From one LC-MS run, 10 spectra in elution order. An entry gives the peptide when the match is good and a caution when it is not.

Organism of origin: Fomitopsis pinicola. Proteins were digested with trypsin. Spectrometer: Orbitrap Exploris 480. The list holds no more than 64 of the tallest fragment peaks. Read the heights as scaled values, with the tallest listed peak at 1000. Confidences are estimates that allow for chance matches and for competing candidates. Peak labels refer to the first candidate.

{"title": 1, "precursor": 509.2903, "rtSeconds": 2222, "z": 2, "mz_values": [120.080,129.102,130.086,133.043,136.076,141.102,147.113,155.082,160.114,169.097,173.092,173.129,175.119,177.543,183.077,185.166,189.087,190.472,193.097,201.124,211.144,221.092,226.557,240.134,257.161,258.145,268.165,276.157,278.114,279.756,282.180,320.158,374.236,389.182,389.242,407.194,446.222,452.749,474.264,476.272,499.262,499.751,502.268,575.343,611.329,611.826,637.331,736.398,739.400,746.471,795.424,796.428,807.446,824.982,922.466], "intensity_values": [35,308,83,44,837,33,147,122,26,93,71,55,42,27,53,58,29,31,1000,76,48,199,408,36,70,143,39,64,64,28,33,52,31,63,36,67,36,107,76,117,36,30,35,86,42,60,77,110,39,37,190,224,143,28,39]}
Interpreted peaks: 136.076: immonium Y | 175.119: y1+ | 211.144: b2+ | 268.165: int(PAV) | 282.180: b3+ | 452.749: y8++ | 474.264: y4+ | 637.331: y5+ | 736.398: y6+ | 807.446: y7+
Sequence: LPAVYPTTR
Est. probability: 0.99
Other candidates: none
Mods: none | Theoretical neutral mass: 1016.5655 Da | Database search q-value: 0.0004 | Order not fixed by the main ion series: P6-T8

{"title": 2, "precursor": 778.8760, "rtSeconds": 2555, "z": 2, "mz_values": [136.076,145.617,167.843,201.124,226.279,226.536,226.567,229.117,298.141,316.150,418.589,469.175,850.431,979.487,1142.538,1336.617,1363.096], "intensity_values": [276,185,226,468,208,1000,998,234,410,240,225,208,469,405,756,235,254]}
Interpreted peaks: 136.076: immonium Y | 201.124: a2+ | 229.117: b2+ | 298.141: b3-H2O+ | 316.150: b3+ | 850.431: y9+ | 979.487: y10+ | 1142.538: y11+
Sequence: DLSVYESGAQATTSK
Est. probability: 0.90
Other candidates: none
Mods: none | Theoretical neutral mass: 1555.7366 Da | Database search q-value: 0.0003 | Protein: ATP citrate synthase (FOMPIDRAFT_1056543, S8DIY9) | Order not fixed by the main ion series: D1-L2, S7-K15

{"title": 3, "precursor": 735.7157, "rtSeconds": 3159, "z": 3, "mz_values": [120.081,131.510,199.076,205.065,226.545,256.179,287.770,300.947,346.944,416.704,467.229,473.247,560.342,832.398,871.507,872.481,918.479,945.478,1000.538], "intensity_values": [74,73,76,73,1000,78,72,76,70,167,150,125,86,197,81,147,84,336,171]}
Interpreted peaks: 205.065: int(M[Oxidation]G) | 416.704: b8++ | 467.229: b4+ | 473.247: b9++ | 832.398: b8+ | 872.481: y8+ | 945.478: b9+ | 1000.538: y10+
Sequence: SIHEPGPNIIM[Oxidation]GANAQVALEK
Est. probability: 0.90
Other candidates: none
Mods: oxidation on M11 | Theoretical neutral mass: 2204.1260 Da | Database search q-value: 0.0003 | Protein: Glutamate decarboxylase (FOMPIDRAFT_1056929, S8ESI2) | Order not fixed by the main ion series: S1-E4, P5-N8, I10-M11, G12-A13, N14-K21

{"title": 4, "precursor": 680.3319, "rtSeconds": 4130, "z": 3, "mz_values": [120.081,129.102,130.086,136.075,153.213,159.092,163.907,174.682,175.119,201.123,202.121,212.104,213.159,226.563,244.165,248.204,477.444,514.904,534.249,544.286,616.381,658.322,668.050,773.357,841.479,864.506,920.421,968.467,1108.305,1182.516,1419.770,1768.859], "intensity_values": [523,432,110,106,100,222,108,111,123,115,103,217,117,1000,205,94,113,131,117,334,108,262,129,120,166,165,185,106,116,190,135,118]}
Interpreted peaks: 120.081: immonium F | 175.119: y1+ | 202.121: a2+ | 212.104: b2-H2O+ | 534.249: y9++ | 544.286: y5+ | 658.322: y6+ | 773.357: y7+ | 920.421: y8+ | 1182.516: y10+
Sequence: QTTLGEVKDFFDNPNASR
Est. probability: 0.90
Other candidates: none
Mods: none | Theoretical neutral mass: 2037.9756 Da | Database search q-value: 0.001 | Protein: Zn(2)-C6 fungal-type domain-containing protein (FOMPIDRAFT_1031471, S8E4X6) | Order not fixed by the main ion series: Q1-K8, P14-S17

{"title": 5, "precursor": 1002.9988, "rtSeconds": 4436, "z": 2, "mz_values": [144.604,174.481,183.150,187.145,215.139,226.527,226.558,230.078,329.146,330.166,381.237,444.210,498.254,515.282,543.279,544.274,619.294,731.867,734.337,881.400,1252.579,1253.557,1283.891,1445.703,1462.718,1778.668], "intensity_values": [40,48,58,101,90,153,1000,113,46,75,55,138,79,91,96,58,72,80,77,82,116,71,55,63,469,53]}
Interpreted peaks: 187.145: a2+ | 215.139: b2+ | 230.078: int(DN) | 329.146: int(DNV) | 330.166: b3+ | 444.210: b4+ | 515.282: a5+ | 543.279: b5+ | 731.867: y14++ | 734.337: y7+ | 881.400: y8+ | 1252.579: y12+ | 1445.703: y14-NH3+ | 1462.718: y14+
Sequence: TLDNVPIGNSLFDQAGSEK
Est. probability: 0.90
Other candidates: none
Mods: none | Theoretical neutral mass: 2003.9800 Da | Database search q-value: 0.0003 | Protein: Phosphoglycerate kinase (FOMPIDRAFT_1029596, S8EB38) | Order not fixed by the main ion series: T1-L2, P6-I7, G8-L11, D13-K19

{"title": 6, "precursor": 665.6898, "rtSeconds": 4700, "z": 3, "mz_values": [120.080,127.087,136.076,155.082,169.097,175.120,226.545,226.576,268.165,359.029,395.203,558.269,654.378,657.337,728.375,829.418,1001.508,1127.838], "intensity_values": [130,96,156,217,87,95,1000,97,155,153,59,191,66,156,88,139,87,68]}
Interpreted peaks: 127.087: a2+ | 136.076: immonium Y | 155.082: b2+ | 169.097: int(PA) | 175.120: y1+ | 268.165: int(VPA) | 395.203: y3+ | 558.269: y4+ | 657.337: y5+ | 728.375: y6+ | 829.418: y7+ | 1001.508: y9+
Sequence: GPVPAVLTATSTATAVYYGR
Est. probability: 0.90
Other candidates: none
Mods: none | Theoretical neutral mass: 1994.0473 Da | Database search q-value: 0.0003 | Protein: Uncharacterized protein (FOMPIDRAFT_1022608, S8FNY3) | Order not fixed by the main ion series: G1-P2, V3-S11, T12-A13, Y18-G19

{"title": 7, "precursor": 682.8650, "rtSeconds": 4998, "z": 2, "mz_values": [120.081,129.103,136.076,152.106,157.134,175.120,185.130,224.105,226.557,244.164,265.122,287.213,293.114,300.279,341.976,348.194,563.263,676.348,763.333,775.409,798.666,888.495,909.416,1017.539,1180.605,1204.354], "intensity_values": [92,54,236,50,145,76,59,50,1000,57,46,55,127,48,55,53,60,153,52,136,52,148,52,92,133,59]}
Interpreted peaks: 136.076: immonium Y | 157.134: a2+ | 175.120: y1+ | 185.130: b2+ | 265.122: int(YE-CO) | 293.114: int(YE) | 348.194: b3+ | 563.263: y4+ | 676.348: y5+ | 775.409: y6+ | 888.495: y7+ | 1017.539: y8+ | 1180.605: y9+
Sequence: AIYELVLEMQR
Est. probability: 0.99
Other candidates: none
Mods: none | Theoretical neutral mass: 1363.7170 Da | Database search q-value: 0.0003 | Protein: Aminopeptidase P N-terminal domain-containing protein (DAEQUDRAFT_746352, A0A165NFF8) | Order not fixed by the main ion series: A1-I2, E8-Q10

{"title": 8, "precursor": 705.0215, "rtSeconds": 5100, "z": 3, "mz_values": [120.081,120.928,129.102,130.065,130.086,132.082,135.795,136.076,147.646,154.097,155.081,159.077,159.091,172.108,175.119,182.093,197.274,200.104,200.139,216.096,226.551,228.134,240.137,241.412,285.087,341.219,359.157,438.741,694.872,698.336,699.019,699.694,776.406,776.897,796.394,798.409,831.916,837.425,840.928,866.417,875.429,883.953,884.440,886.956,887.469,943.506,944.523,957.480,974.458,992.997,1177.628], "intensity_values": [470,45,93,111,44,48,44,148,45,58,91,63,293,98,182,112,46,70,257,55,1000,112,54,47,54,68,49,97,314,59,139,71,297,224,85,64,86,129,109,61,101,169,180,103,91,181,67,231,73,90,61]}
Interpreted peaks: 120.081: immonium F | 136.076: immonium Y | 172.108: a2+ | 175.119: y1+ | 182.093: b2-H2O+ | 200.104: b2+ | 341.219: int(NIL) | 438.741: y7++ | 694.872: y12++ | 699.019: prec-H2O+++ | 776.406: y13++ | 831.916: y14-NH3++ | 875.429: y15-NH3++ | 883.953: y15++ | 957.480: y16++ | 992.997: y17++
Sequence: QAFSQYGNILDSIVMRDR
Est. probability: 0.90
Other candidates: none
Mods: none | Theoretical neutral mass: 2112.0422 Da | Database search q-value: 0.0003 | Protein: RRM domain-containing protein (FOMPIDRAFT_1022753, S8FWH4) | Order not fixed by the main ion series: S4-Q5, G7-D11, S12-D17

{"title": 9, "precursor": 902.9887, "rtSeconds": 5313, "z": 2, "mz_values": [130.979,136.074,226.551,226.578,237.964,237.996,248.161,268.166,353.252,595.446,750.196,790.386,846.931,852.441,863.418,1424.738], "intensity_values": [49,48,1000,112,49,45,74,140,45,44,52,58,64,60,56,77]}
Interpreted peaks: 248.161: y2+ | 268.166: b3+ | 852.441: y8+ | 1424.738: y14+
Sequence: LPGISETAAIFSGVDVTK
Est. probability: 0.60
Other candidates: none

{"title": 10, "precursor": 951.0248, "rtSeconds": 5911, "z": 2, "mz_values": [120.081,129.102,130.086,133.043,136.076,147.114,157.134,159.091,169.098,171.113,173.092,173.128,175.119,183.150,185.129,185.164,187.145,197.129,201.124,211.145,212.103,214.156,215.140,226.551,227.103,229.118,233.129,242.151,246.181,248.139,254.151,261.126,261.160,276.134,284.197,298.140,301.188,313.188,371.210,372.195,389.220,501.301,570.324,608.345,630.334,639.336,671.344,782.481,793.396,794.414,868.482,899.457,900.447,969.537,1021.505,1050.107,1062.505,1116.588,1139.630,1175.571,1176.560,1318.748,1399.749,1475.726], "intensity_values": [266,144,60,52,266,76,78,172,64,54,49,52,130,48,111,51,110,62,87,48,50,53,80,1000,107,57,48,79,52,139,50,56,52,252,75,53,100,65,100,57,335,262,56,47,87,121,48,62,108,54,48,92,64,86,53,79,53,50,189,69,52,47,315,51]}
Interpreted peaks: 120.081: immonium F | 129.102: y1-H2O+ | 130.086: y1-NH3+ | 136.076: immonium Y | 147.114: y1+ | 246.181: y2+ | 248.139: a2+ | 276.134: b2+ | 298.140: int(PEA) | 371.210: b3-H2O+ | 372.195: b3-NH3+ | 389.220: b3+ | 501.301: y5+ | 570.324: y11++ | 639.336: int(PEALLD) | 671.344: int(PYPEAL) | 1139.630: y11+ | 1399.749: y13+
Sequence: QFLLPYPEALLDPASVK
Est. probability: 0.90
Other candidates: none
Mods: none | Theoretical neutral mass: 1900.0346 Da | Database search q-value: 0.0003 | Protein: 2,4-dienoyl-CoA reductase [(3E)-enoyl-CoA-producing] (FOMPIDRAFT_161638, S8DT14) | Order not fixed by the main ion series: Q1-F2, P5-Y6, P7-D12, P13-S15